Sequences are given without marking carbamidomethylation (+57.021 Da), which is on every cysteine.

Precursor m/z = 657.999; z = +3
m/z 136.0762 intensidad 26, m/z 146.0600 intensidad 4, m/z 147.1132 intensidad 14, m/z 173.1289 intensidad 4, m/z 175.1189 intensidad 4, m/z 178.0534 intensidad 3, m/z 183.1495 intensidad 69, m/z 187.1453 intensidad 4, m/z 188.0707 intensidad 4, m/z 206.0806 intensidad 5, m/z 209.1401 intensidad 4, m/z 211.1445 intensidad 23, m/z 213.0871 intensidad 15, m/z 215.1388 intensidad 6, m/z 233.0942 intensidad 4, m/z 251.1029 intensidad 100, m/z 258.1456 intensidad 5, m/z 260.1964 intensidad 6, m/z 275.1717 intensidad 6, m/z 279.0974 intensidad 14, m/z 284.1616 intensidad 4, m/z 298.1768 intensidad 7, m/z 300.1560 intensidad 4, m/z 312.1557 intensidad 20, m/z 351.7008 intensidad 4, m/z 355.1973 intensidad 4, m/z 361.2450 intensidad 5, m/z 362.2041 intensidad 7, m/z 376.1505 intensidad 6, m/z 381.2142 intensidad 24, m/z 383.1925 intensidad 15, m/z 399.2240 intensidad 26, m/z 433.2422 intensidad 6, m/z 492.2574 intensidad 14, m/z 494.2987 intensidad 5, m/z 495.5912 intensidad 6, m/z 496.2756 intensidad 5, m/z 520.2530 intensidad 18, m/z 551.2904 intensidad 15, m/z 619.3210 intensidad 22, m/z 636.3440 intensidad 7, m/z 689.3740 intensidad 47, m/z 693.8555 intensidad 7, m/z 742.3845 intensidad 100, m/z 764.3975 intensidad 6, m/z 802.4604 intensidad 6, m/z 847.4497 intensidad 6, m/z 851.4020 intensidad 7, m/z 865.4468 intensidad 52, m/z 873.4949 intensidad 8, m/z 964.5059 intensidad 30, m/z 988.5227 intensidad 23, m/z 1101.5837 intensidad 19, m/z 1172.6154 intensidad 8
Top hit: DYPLPDVAHVTMLSASQK
Match probability: 0.99
Other contenders: none close
Calculated mass: 1970.9772 Da
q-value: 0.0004
Fragment ions:
m/z 136.0762 intensidad 26 "imm. Y", m/z 146.0600 intensidad 4 "?", m/z 147.1132 intensidad 14 "y1", m/z 173.1289 intensidad 4 "?", m/z 175.1189 intensidad 4 "?", m/z 178.0534 intensidad 3 "?", m/z 183.1495 intensidad 69 "int(PL-CO)", m/z 187.1453 intensidad 4 "?", m/z 188.0707 intensidad 4 "?", m/z 206.0806 intensidad 5 "?", m/z 209.1401 intensidad 4 "?", m/z 211.1445 intensidad 23 "int(PL)", m/z 213.0871 intensidad 15 "int(PD)", m/z 215.1388 intensidad 6 "?", m/z 233.0942 intensidad 4 "int(TM)", m/z 251.1029 intensidad 100 "a2", m/z 258.1456 intensidad 5 "y2-NH3", m/z 260.1964 intensidad 6 "?", m/z 275.1717 intensidad 6 "y2", m/z 279.0974 intensidad 14 "b2", m/z 284.1616 intensidad 4 "?", m/z 298.1768 intensidad 7 "?", m/z 300.1560 intensidad 4 "?", m/z 312.1557 intensidad 20 "int(PDV)", m/z 351.7008 intensidad 4 "?", m/z 355.1973 intensidad 4 "?", m/z 361.2450 intensidad 5 "?", m/z 362.2041 intensidad 7 "y3", m/z 376.1505 intensidad 6 "b3", m/z 381.2142 intensidad 24 "?", m/z 383.1925 intensidad 15 "int(PDVA)", m/z 399.2240 intensidad 26 "?", m/z 433.2422 intensidad 6 "y4", m/z 492.2574 intensidad 14 "?", m/z 494.2987 intensidad 5 "?", m/z 495.5912 intensidad 6 "?", m/z 496.2756 intensidad 5 "?", m/z 520.2530 intensidad 18 "int(PDVAH)", m/z 551.2904 intensidad 15 "y10++", m/z 619.3210 intensidad 22 "int(PDVAHV)", m/z 636.3440 intensidad 7 "y12++", m/z 689.3740 intensidad 47 "?", m/z 693.8555 intensidad 7 "y13++", m/z 742.3845 intensidad 100 "y14++", m/z 764.3975 intensidad 6 "y7", m/z 802.4604 intensidad 6 "?", m/z 847.4497 intensidad 6 "y16++", m/z 851.4020 intensidad 7 "?", m/z 865.4468 intensidad 52 "y8", m/z 873.4949 intensidad 8 "?", m/z 964.5059 intensidad 30 "y9", m/z 988.5227 intensidad 23 "?", m/z 1101.5837 intensidad 19 "y10", m/z 1172.6154 intensidad 8 "y11"

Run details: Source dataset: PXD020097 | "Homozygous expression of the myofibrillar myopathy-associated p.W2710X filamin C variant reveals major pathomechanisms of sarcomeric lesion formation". Source organism: Mus musculus. The sample: material: soleus muscle fiber sarcoplasm, laser-microdissected; extract: tryptic digest. The digestion used trypsin. Note that the instrument was Q Exactive.